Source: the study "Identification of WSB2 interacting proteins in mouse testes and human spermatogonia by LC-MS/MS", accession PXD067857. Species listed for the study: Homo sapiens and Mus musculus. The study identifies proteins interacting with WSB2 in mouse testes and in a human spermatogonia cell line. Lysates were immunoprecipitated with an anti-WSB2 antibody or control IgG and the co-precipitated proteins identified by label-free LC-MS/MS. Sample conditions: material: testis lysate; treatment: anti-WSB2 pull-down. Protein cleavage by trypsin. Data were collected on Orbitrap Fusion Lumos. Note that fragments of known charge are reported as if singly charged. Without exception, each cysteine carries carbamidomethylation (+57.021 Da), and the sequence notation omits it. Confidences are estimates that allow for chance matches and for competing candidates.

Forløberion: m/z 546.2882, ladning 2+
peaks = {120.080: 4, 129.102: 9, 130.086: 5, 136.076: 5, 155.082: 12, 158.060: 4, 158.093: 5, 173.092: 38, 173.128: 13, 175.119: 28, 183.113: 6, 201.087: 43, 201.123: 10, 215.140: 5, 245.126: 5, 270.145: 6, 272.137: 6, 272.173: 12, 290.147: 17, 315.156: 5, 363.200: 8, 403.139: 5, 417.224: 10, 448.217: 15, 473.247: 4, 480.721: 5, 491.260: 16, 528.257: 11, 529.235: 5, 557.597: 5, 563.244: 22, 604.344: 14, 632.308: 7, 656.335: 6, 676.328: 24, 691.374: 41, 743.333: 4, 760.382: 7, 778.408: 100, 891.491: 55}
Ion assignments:
y(1)+: 175.119
y(3)+: 363.200
y(4)+: 491.260
y(5)+: 604.344
y(6)+: 691.374
y(7)+: 778.408
y(8)+: 891.491
b(2)+: 201.087
y(1)-NH3+: 158.093
y(2)-NH3+: 245.126
y(4)-H2O+: 473.247
a(2)+: 173.092
int(LS-CO): 173.128
int(LS-H2O): 183.113
int(LS): 201.123
Peptide call: AELSSLQTSR
Match confidence: confident, 99%
Alternative assignments: none in contention
Calculated mass: 1090.5619 Da; Precursor error: -0.0 ppm; Share of listed intensity explained: 64%; Backbone bonds with an ion: 7 of 9; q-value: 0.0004; From protein: Myosin-14 (Myh14, Q6URW6); Location: 1259-1268; Taxon: Mus musculus; Observed mass: 1090.562 Da; Residues whose order the peaks leave open: A1-E2, T8-S9